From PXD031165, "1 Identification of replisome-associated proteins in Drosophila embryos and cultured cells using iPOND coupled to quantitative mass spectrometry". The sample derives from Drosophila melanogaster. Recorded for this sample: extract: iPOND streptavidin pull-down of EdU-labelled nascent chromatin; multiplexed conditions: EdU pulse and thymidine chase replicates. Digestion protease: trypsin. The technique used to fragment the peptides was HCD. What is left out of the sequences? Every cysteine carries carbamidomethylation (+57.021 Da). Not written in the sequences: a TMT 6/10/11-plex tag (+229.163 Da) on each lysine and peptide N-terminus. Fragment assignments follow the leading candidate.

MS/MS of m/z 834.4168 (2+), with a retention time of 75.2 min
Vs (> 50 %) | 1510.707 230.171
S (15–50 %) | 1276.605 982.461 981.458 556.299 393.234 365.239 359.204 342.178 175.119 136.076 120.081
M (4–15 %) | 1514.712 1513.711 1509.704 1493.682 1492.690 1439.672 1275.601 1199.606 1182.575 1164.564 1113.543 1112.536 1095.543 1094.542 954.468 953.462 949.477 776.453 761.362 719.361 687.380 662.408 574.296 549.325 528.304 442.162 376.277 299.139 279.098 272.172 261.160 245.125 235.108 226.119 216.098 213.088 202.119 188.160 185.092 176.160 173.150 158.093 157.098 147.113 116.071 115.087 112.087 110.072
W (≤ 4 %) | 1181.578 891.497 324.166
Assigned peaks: 175.119 (y1+ +R); 359.204 (y3+ +PS); 574.296 (y5+ +SQ); 687.380 (y6+ +L); 949.477 (y8+ +DF); 1112.536 (y9+ +Y); 1275.601 (y10+ +Y); 393.234 (b1+ +Y); 556.299 (b2+ +Y); 719.361 (b3+ +Y); 981.458 (b5+ +DF); 1094.542 (b6+ +L); 1181.578 (b7+ +S); 158.093 (y1-NH3+); 245.125 (y2-NH3+); 342.178 (y3-NH3+); 365.239 (a1+); 528.304 (a2+); 953.462 (a5+); 442.162 (int. YYD); 112.087 (imm(R-NH3)); 120.081 (imm(F)); 136.076 (imm(Y)); 230.171 (intact tag)
Putative peptide: YYYDFLSQPSR (99%)
Calculated mass: 1666.8194 Da
Matched intensity: 55%
Bond coverage: 8 of 10
Species: Drosophila melanogaster
Order not shown by the fragments: D4-F5, P9-S10